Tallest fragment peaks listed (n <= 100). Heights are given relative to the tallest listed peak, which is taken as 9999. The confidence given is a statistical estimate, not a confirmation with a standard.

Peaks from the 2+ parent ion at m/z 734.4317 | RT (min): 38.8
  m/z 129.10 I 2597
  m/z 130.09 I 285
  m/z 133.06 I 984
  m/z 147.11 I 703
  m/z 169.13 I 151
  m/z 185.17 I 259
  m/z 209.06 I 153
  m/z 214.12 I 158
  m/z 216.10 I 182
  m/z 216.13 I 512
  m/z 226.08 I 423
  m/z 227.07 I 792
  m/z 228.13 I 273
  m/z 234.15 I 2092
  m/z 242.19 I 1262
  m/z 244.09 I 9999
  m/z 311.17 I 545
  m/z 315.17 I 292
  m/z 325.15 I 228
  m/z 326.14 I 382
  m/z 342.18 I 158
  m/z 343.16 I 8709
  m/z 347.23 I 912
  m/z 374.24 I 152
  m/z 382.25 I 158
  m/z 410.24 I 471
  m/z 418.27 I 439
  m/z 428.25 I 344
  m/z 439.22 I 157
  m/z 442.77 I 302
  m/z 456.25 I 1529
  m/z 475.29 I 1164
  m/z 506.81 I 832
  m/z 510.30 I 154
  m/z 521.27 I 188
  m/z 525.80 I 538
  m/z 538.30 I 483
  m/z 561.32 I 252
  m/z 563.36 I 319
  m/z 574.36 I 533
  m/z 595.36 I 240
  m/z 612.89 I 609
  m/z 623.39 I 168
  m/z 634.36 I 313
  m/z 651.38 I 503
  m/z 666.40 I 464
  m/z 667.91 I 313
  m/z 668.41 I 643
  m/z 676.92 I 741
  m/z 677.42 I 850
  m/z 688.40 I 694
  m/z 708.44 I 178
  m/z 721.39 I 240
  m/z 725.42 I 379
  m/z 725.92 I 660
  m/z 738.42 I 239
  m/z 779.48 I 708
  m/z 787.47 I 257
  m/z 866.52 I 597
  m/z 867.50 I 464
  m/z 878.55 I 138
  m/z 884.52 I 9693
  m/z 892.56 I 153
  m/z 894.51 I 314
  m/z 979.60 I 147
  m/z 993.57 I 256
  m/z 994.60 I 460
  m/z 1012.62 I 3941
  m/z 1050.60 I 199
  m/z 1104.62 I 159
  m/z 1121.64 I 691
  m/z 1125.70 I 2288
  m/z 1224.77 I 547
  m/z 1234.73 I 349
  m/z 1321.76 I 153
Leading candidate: DQVIKPVNVGALSK
Confidence: 0.99
Molecular formula: C65H114N18O20
Theoretical neutral mass: 1466.8457 Da
Mass error: +2.2 ppm
Explained intensity: 90%
Bonds covered: 13 of 13
Taxon: Homo sapiens
Residues the ladder does not order: none
What each peak is:
129.10,y(1)-H2O
130.09,y(1)-NH3
147.11,y(1)
214.12,internal VN
216.10,a(2)
216.13,y(2)-H2O
226.08,b(2)-H2O
227.07,b(2)-NH3
228.13,internal QV
234.15,y(2)
242.19,internal IK
244.09,b(2)
311.17,internal PVN
315.17,a(3)
325.15,b(3)-H2O
326.14,b(3)-NH3
342.18,internal NVGA
343.16,b(3)
347.23,y(3)
410.24,internal PVNV
418.27,y(4)
428.25,a(4)
439.22,b(4)-NH3
442.77,y(9)++
456.25,b(4)
475.29,y(5)
506.81,y(10)++
525.80,b(10)++
561.32,b(11)++
563.36,y(11)++
574.36,y(6)
612.89,y(12)++
667.91,y(13)-H2O++
668.41,y(13)-NH3++
676.92,y(13)++
677.42,y(13)++ isotope
688.40,y(7)
725.42,prec-H2O++
725.92,prec-NH3++
787.47,y(8)
866.52,y(9)-H2O
867.50,y(9)-NH3
884.52,y(9)
894.51,b(8)
993.57,b(9)
1012.62,y(10)
1050.60,b(10)
1121.64,b(11)
1125.70,y(11)
1224.77,y(12)
1234.73,b(12)
1321.76,b(13)

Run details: In terms of species, the sample is from Homo sapiens. Spectra were acquired by HCD fragmentation.